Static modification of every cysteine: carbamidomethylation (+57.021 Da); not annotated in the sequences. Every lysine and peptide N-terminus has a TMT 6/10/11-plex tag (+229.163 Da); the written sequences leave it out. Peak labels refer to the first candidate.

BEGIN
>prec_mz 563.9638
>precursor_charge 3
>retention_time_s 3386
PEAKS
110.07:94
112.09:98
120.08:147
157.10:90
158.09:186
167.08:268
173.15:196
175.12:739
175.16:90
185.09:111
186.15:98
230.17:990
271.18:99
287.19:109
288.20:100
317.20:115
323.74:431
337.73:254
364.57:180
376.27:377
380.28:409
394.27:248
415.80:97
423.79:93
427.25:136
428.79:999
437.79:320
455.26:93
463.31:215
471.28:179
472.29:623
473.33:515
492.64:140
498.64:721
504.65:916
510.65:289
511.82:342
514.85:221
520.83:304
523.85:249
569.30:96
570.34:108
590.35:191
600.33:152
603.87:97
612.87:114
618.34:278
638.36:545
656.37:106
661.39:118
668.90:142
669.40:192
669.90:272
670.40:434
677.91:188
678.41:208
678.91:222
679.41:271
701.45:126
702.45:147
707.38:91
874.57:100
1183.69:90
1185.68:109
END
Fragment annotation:
m/z 112.09: Imm-R-17
m/z 158.09: y1-17
m/z 175.12: y1
m/z 230.17: intact tag
m/z 271.18: y2-17
m/z 288.20: y2
m/z 317.20: b1
m/z 337.73: b2(2+)
m/z 394.27: b3(2+)
m/z 428.79: b4-98(2+)
m/z 455.26: y4-17
m/z 472.29: y4
m/z 638.36: y6-98
Candidate: SKLS[Phospho]PS[Phospho]PSLR
Chance of being right: 99%
Alternatives: none found
Monoisotopic mass: 1688.8669 Da | Share of listed intensity explained: 31% | Organism: Homo sapiens

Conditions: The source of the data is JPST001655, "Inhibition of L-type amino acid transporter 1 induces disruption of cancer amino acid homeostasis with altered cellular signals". The sample comes from Homo sapiens. Sample conditions: material: biliary tract cancer cells; strain: KKU-100; time: 15 min; extract: Fe(III)-IMAC phosphopeptide enrichment. Digested with trypsin. Acquired on Q Exactive.